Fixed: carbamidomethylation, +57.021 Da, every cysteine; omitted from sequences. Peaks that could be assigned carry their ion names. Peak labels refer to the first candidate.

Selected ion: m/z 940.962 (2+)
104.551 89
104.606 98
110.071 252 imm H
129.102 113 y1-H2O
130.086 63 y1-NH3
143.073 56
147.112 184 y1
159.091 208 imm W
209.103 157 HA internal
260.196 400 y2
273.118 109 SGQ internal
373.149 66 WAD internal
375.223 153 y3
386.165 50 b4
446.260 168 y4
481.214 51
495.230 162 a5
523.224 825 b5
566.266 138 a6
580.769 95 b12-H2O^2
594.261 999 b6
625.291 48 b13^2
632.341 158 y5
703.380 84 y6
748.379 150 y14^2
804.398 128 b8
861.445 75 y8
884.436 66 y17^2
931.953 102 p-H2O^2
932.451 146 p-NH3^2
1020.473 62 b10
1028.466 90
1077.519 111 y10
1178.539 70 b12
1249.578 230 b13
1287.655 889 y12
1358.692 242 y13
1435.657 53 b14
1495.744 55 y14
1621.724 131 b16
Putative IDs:
- (ac)-ASGQHAPISESAAWADLK - 99%
Mods: acetylation on the N-terminus
Elemental formula: C82H125N23O28
Calculated mass: 1879.9064 Da
Intensity explained: 95%
Cleavages seen: 12 of 17
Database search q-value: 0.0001
Neutral mass: 1879.909 Da
Stretches of unproven order: S2-Q4, P7-I8, S9-E10, S11-A12

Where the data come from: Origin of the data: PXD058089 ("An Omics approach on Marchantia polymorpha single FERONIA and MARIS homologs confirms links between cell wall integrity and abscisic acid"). The sample originates from Marchantia polymorpha. Sample conditions: run type: fraction series; material: thallus with rhizoids; pooled conditions: Tak-1, Tak-2, Mpfer-1, Mpmri-1; extract: strong cation exchange fractionation; fraction: SCX fraction 6. The digest was prepared with trypsin. MS instrument: Q Exactive Plus | fragmentation: HCD.